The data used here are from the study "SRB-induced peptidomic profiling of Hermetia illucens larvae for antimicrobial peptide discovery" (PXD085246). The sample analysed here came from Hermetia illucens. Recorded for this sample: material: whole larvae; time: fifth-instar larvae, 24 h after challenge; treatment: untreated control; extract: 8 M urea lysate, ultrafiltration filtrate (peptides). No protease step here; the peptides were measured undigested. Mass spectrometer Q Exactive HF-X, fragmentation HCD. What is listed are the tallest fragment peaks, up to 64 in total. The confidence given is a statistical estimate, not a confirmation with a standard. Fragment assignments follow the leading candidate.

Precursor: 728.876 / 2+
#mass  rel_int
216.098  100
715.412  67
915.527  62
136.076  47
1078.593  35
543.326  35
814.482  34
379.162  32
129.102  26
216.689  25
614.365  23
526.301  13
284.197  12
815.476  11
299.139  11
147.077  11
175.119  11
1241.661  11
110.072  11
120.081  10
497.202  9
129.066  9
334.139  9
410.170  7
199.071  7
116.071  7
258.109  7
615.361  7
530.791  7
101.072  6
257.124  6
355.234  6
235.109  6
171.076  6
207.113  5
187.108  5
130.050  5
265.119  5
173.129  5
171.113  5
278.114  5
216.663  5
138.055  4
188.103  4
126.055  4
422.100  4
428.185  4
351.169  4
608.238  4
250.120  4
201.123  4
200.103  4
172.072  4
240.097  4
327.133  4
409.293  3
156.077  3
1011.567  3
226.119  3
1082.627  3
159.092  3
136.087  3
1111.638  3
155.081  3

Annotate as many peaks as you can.
175.119 (y1 +R), 543.326 (y5), 614.365 (y6 +A), 715.412 (y7 +T), 814.482 (y8 +V), 915.527 (y9 +T), 1078.593 (y10 +Y), 1241.661 (y11 +Y), 216.098 (b2 +TN), 379.162 (b3 +Y), 526.301 (y5-NH3), 530.791 (y10-H2O²⁺), 199.071 (b2-NH3), 188.103 (a2), 351.169 (a3), 155.081 (int. PG), 173.129 (int. TV-CO), 201.123 (int. TV), 226.119 (int. APG), 250.120 (int. NY-CO), 265.119 (int. YT), 278.114 (int. NY), 299.139 (int. YY-CO), 327.133 (int. YY), 410.170 (int. YYT-H2O), 428.185 (int. YYT), 136.076 (imm. Y)

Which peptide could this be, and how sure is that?
TNYYTVTAPGTIR
Confidence in the match: 0.99

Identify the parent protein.
TEP1-F (HERILL_LOCUS3419, A0A7R8UGN1), residues 21 to 33.

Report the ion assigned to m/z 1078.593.
The peak at m/z 1078.593 is assigned to y10, which represents the last 10 residues (YTVTAPGTIR), charge 1+.